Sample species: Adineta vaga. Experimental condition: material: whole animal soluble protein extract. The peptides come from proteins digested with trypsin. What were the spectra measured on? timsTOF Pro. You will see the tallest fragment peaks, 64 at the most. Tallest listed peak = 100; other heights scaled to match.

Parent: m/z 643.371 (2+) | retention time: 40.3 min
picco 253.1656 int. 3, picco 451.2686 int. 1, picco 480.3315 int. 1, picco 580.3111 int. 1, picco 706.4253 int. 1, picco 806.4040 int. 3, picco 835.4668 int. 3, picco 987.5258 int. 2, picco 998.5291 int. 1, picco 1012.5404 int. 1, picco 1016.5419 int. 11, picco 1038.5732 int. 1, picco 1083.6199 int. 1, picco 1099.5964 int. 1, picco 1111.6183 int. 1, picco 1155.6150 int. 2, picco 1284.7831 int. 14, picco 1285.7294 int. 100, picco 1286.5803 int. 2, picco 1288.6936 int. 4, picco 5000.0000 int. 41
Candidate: IRPLPEEYLR
P(correct): 90%
Alternatives: none in contention
Molecular formula: C59H96N16O16 | Share of listed intensity explained: 66% | Precursor neutral mass: 1284.727 Da
Fragment annotation: b2-17 253.1656, y3 451.2686, b4 480.3315, y4 580.3111, b6 706.4253, y6 806.4040, b7 835.4668, b8 998.5291, y8 1016.5419, a9 1083.6199, b9 1111.6183, y9-17 1155.6150, prec 1285.7294